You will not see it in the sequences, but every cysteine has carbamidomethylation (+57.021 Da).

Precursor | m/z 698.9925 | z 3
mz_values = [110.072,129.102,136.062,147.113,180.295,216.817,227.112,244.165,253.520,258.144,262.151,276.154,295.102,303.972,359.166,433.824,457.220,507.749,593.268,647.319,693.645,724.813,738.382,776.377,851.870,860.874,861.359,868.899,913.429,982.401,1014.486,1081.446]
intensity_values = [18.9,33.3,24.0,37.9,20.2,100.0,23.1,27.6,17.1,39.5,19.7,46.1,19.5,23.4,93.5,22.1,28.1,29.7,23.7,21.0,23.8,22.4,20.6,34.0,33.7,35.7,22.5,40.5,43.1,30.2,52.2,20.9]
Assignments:
147.113	y1 +K
276.154	y2 +E
776.377	y7
913.429	y8 +H
457.220	y8++
1014.486	y9 +T
507.749	y9++
868.899	y15++
359.166	b3 +SRN[Deamidated]
593.268	b5 +SF
982.401	b8 +TCQ
724.813	b12++
860.874	b15++ +GNT
129.102	y1-H2O
258.144	y2-H2O
227.112	b2-NH3
851.870	b15-H2O++
110.072	H immonium
Likeliest peptide: SRN[Deamidated]SFTCQVTHEGNTVEK
Probability correct: 98%
Molecular formula: C85H135N27O33S | Theoretical neutral mass: 2093.9436 Da | Precursor error: +5.7 ppm | Share of listed intensity explained: 64% | Backbone bonds with an ion: 10 of 17 | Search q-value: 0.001 | Measured neutral mass: 2093.956 Da | Residues the ladder does not order: S1-N3, S4-F5, T6-Q8, G13-T15

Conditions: The biological source of the sample is Homo sapiens. Peptides were produced with trypsin as the protease. The mass spectrometer used was Q Exactive, with HCD as the fragmentation method.